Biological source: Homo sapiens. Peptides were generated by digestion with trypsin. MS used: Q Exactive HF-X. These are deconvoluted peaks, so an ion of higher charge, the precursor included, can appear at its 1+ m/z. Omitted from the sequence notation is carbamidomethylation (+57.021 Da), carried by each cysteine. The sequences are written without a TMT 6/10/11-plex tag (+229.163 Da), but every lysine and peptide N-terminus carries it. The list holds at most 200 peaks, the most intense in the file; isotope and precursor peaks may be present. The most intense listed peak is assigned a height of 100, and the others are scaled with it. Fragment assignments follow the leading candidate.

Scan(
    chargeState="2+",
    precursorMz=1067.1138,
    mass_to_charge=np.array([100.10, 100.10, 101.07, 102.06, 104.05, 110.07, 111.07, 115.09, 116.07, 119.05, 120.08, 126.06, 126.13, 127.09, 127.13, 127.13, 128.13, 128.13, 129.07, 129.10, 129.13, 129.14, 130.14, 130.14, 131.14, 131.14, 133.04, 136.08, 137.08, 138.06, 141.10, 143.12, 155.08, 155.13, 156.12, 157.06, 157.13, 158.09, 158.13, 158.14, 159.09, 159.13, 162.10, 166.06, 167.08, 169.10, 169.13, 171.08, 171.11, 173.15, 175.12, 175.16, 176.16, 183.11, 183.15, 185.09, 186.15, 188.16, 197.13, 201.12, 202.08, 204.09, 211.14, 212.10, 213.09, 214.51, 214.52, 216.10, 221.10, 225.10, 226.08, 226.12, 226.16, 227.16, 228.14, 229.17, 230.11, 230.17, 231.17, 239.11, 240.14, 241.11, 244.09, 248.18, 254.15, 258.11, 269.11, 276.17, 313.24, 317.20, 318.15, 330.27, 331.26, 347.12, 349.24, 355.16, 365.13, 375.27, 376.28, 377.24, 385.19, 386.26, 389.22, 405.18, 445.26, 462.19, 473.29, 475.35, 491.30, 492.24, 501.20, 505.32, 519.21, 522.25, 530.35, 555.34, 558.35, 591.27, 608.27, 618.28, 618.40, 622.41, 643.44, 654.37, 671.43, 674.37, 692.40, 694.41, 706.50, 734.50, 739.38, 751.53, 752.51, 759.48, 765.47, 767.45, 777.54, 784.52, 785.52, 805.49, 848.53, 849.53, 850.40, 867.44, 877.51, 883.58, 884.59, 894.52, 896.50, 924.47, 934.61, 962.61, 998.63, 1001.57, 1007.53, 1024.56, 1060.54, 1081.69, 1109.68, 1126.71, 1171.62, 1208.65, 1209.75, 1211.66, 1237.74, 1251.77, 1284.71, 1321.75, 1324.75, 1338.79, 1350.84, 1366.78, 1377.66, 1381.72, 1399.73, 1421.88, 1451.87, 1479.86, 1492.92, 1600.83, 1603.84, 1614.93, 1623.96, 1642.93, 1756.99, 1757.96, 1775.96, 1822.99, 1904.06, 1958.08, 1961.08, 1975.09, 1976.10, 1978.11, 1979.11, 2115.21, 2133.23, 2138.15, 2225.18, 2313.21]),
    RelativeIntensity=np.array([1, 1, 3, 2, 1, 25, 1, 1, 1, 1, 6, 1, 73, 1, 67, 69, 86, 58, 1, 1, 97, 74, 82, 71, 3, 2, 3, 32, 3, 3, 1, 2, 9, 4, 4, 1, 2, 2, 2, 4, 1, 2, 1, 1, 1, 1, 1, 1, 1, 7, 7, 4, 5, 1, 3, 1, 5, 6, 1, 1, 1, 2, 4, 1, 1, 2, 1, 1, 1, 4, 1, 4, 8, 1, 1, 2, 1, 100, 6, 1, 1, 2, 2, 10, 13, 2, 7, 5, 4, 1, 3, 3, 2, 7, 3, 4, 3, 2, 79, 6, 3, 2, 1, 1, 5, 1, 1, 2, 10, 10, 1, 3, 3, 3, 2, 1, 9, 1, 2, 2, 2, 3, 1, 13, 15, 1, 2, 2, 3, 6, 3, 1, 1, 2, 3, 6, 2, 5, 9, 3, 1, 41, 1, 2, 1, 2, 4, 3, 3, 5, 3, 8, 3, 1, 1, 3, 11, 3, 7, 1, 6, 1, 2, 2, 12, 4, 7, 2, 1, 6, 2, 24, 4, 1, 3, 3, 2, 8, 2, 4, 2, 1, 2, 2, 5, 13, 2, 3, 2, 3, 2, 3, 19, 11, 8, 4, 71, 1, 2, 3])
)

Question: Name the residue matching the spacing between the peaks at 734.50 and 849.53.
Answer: Subtraction gives 115.03, which matches the residue mass of aspartate (D) (115.03).

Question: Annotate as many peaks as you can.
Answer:
mz,ion
376.28,y1 +K
491.30,y2 +D
654.37,y3 +Y
767.45,y4 +I
896.50,y5 +E
1024.56,y6 +Q
1171.62,y7 +F
1284.71,y8 +I
1399.73,y9 +D
1756.99,y10 +K
377.24,b1 +F
734.50,b2 +K
849.53,b3 +D
962.61,b4 +I
1109.68,b5 +F
555.34,b5^2+
1237.74,b6 +Q
1366.78,b7 +E
1479.86,b8 +I
1642.93,b9 +Y
1757.96,b10 +D
473.29,y2-H2O
1007.53,y6-NH3
1381.72,y9-H2O
349.24,a1
706.50,a2
934.61,a4
1081.69,a5
1209.75,a6
1338.79,a7
1451.87,a8
1614.93,a9
2133.23,precursor
389.22,IFQ internal
405.18,FQE internal
101.07,imm(Q)
102.06,imm(E)
120.08,imm(F)
136.08,imm(Y)
230.17,intact tag
126.13,tag reporter
127.13,tag reporter
127.13,tag reporter
128.13,tag reporter
128.13,tag reporter
129.13,tag reporter
129.14,tag reporter
130.14,tag reporter
130.14,tag reporter
131.14,tag reporter
131.14,tag reporter
137.08,imm(Y) M+1
231.17,intact tag M+1

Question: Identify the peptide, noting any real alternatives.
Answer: FKDIFQEIYDK
Probability: 0.99